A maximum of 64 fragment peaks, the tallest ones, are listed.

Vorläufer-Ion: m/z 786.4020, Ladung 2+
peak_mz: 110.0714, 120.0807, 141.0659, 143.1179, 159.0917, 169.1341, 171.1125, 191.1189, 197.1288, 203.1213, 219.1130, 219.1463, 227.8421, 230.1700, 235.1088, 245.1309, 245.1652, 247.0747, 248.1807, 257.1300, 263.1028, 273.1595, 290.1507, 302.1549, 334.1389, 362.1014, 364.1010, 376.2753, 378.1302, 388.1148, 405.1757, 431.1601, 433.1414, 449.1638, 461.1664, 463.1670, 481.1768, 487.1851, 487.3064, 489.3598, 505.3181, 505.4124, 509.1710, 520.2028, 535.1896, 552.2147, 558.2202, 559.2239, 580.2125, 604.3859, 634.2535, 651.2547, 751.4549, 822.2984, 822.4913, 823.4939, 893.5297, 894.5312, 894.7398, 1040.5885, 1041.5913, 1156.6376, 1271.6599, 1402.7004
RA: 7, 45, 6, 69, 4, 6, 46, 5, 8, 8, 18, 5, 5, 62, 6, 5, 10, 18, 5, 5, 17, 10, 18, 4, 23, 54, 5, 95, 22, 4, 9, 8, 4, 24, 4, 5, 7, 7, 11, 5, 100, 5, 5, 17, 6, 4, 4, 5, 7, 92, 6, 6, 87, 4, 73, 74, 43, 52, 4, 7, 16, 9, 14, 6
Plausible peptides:
1) AVMDDFAAFVEK(+229.16): 99%
Mods: a TMT 6/10/11-plex tag on K12 | Precursor error: -0.6 ppm | Share of listed intensity explained: 78% | Bonds covered: 9 of 11 | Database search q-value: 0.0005 | From protein: Albumin (ALB, P02768) | Species: Homo sapiens
Matched peaks: F immonium (120.0807), a2 (143.1179), b2 (171.1125), int FA-28 (191.1189), int FA (219.1130), tag ion (230.1700), int DF-28 (235.1088), int MD (247.0747), int DF (263.1028), int FAA (290.1507), b3 (302.1549), int DFA (334.1389), int MDD (362.1014), y1 (376.2753), int DDF (378.1302), int DFAA (405.1757), int DDFA (449.1638), int VMDD (461.1664), y2-18 (487.3064), y2 (505.3181), int MDDF (509.1710), y3 (604.3859), y4 (751.4549), y5 (822.4913), y5+i (823.4939), y6 (893.5297), y7 (1040.5885)

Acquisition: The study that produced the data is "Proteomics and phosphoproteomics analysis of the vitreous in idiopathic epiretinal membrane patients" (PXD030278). The analysed material came from Homo sapiens. The sample: material: vitreous humor. The sample was digested using trypsin. Spectra were acquired by HCD fragmentation; the instrument was Orbitrap Exploris 480.